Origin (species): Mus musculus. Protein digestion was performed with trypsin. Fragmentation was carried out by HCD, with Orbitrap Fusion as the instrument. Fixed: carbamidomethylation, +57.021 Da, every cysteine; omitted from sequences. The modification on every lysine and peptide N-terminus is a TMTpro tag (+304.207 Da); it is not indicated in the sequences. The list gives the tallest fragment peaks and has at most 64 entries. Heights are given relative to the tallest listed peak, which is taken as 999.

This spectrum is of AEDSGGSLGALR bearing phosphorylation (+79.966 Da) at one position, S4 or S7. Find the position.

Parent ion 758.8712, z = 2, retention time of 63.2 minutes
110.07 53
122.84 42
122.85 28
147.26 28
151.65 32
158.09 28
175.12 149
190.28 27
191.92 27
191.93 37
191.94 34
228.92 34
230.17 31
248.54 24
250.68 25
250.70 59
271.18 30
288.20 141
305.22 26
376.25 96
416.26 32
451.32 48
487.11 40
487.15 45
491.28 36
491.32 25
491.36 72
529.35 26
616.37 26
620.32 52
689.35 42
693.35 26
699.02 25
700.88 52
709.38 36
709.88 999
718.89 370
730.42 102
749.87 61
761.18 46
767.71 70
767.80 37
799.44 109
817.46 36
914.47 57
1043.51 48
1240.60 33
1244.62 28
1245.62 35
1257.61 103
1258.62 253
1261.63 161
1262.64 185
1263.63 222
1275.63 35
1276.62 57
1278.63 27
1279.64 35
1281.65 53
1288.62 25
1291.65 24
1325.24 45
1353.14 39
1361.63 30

Answer: S4 (AEDS(ph)GGSLGALR). Localization to S4 is in line with y6 at 616.37 and y8 at 730.42; localization to S7 is not.

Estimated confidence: almost certain
Assignments:
- y1-NH3, 158.09
- y1, 175.12
- y2-NH3, 271.18
- y2, 288.20
- cleaved tag, 305.22
- b1, 376.25
- y4, 416.26
- y5, 529.35
- y6, 616.37
- b3, 620.32
- b4-H3PO4, 689.35
- prec-H3PO4^2, 709.88
- y8, 730.42
- prec-H2O^2, 749.87
- y9-H3PO4, 799.44
- y10-H3PO4, 914.47
- y11-H3PO4, 1043.51